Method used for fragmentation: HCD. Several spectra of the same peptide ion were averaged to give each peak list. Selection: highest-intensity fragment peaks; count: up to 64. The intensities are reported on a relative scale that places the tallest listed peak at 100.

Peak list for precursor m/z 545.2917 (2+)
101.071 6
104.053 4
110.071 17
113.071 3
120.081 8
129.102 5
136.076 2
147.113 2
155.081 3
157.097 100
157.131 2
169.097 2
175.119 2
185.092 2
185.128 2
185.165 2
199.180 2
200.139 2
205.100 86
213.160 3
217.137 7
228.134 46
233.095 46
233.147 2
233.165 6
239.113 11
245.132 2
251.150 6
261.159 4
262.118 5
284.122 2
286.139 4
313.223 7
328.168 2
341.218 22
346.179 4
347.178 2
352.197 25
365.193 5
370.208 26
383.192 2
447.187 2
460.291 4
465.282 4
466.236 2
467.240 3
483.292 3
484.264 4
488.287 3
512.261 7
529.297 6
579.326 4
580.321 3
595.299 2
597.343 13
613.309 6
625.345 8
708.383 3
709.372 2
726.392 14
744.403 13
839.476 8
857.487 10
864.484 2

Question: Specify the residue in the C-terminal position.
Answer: Leucine or isoleucine (L/I)

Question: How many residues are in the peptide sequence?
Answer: 9 amino acid residues.

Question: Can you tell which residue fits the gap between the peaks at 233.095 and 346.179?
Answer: The two peaks differ by 113.084; this matches leucine or isoleucine (L/I), residue mass 113.084.

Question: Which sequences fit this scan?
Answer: TMLFNIHTL (99%)

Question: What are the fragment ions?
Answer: 104.053 (imm(M)) | 110.071 (imm(H)) | 120.081 (imm(F)) | 200.139 (int NI-CO) | 205.100 (a2) | 217.137 (int ML-CO) | 228.134 (int NI) | 233.095 (b2) | 233.147 (y2) | 233.165 (int LF-CO) | 239.113 (int HT) | 245.132 (int ML) | 251.150 (int IH) | 261.159 (int LF) | 262.118 (int FN) | 328.168 (b3-H2O) | 346.179 (b3) | 352.197 (y3-H2O) | 365.193 (int NIH) | 370.208 (y3) | 465.282 (y4-H2O) | 466.236 (int NIHT) | 483.292 (y4) | 488.287 (int LFNI) | 512.261 (int FNIH) | 579.326 (y5-H2O) | 726.392 (y6-H2O) | 744.403 (y6) | 839.476 (y7-H2O) | 857.487 (y7)